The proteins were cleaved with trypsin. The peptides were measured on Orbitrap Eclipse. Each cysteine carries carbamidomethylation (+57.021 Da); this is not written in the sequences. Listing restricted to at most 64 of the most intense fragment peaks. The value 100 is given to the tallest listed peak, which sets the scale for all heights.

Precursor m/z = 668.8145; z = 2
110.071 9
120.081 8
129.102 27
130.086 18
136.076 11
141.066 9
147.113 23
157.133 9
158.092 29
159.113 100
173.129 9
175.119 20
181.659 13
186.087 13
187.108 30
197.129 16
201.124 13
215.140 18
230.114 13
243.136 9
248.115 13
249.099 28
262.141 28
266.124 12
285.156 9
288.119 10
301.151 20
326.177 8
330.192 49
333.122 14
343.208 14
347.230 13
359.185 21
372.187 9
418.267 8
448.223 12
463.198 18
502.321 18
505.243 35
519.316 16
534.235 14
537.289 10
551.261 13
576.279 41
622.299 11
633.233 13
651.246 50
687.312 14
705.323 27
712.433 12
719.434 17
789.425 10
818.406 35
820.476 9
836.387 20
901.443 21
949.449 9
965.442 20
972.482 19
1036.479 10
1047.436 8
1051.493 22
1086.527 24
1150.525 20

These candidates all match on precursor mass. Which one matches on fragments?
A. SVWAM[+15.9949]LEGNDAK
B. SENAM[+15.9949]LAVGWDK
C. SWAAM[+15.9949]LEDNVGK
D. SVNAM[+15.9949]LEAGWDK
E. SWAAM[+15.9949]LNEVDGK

Which one? D, SVNAM[+15.9949]LEAGWDK. Tally of matched b and y ions: 3 for A, 4 for B, 1 for C, 13 for D and 1 for E.

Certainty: firm, 99%
Ion assignments:
129.102 → y1-18
130.086 → y1-17
147.113 → y1
159.113 → a2
187.108 → b2
262.141 → y2
285.156 → VNA internal
301.151 → b3
333.122 → NAM[+15.9949] internal
372.187 → b4
448.223 → y3
505.243 → y4
576.279 → y5
687.312 → y6-18
705.323 → y6
818.406 → y7
901.443 → y8-64
965.442 → y8
972.482 → y9-64
1036.479 → y9
1086.527 → y10-64
1150.525 → y10
Likely co-fragmented peptide: QHVDAADDDGGTTSITATVK (3+), giving b2 266.124, y3 347.230, y4 418.267, y5 519.316, b5 551.261, b6 622.299, y7 719.434, y8 820.476